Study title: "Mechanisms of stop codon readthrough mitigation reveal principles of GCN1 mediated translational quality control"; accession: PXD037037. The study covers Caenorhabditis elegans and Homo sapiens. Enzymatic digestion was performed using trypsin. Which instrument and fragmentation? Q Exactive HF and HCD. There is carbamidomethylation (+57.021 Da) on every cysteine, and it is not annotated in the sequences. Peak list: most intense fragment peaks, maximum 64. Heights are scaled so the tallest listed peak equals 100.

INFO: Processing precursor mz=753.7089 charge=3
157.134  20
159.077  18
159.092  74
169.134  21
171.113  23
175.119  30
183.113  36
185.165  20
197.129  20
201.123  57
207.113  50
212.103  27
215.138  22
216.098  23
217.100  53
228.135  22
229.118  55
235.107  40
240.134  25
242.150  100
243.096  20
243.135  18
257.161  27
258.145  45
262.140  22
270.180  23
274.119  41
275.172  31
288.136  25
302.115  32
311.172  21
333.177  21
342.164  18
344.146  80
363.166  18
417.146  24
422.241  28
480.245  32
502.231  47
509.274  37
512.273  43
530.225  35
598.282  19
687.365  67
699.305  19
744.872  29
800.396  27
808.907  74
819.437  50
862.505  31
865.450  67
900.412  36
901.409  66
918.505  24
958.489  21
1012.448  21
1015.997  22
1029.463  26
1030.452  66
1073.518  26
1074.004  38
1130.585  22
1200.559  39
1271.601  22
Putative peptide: LDDWIQDSRPDVPNVSFQK, 99%
Calculated monoisotopic mass: 2258.0968 Da
Precursor error: +3.6 ppm
Share of listed intensity explained: 44%
Cleavages seen: 13 of 18
Taxon: Caenorhabditis elegans
Stretches of unproven order: S8-R9, P10-D11, P13-V15, Q18-K19
Peak assignments: immonium W 159.092, a(2) 201.123, b(2) 229.118, y(2)-H2O 257.161, y(2)-NH3 258.145, y(2) 275.172, int(VPN) 311.172, b(3) 344.146, int(SFQ) 363.166, y(3) 422.241, a(4) 502.231, y(4) 509.274, b(4) 530.225, y(12) 2+ 687.365, y(13) 2+ 744.872, y(14)-NH3 2+ 800.396, y(14) 2+ 808.907, y(7) 819.437, y(15) 2+ 865.450, y(8) 918.505, y(16) 2+ 958.489, y(17) 2+ 1015.997, y(18) 2+ 1073.518, y(10) 1130.585